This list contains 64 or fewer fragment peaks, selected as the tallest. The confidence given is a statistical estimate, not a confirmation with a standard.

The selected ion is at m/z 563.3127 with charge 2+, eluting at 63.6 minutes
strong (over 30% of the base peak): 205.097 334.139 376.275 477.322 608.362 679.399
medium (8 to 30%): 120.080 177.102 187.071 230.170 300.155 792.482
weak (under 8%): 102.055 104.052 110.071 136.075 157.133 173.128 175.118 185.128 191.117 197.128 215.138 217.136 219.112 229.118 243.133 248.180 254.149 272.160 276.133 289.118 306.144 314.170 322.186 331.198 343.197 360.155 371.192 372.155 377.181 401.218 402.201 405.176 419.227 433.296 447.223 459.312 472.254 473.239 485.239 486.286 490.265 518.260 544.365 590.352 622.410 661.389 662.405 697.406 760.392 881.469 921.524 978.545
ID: FGELAMTK(tmt)
Conf.: confident, 99%
PTMs: a TMT 6/10/11-plex tag on K8
Formula: C48[13C]4H85N10[15N]O14S
Mass error: +0.5 ppm
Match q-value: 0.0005
Organism: Felis catus
Observed mass: 1124.611 Da
Residues the ladder does not order: none
Explained peaks:
102.055: imm(E)
104.052: imm(M)
120.080: imm(F)
157.133: internal-LA-CO
177.102: a_2
185.128: internal-LA
187.071: internal-GE
205.097: b_2
215.138: internal-EL-CO
230.170: whole tag
243.133: internal-EL
300.155: internal-GEL
306.144: a_3
314.170: internal-ELA
331.198: y_4-H2O²⁺
334.139: b_3
371.192: internal-GELA
376.275: y_1
419.227: a_4
447.223: b_4
459.312: y_2-H2O
477.322: y_2
490.265: a_5
518.260: b_5
590.352: y_3-H2O
608.362: y_3
661.389: y_4-H2O
679.399: y_4
792.482: y_5
921.524: y_6
978.545: y_7

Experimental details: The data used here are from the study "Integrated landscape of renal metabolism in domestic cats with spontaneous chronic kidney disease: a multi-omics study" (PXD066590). The sample under study is from Felis catus. Experimental condition: material: kidney cortex. Proteins were cut into peptides with trypsin. The experiment used Orbitrap Fusion Lumos as its mass spectrometer.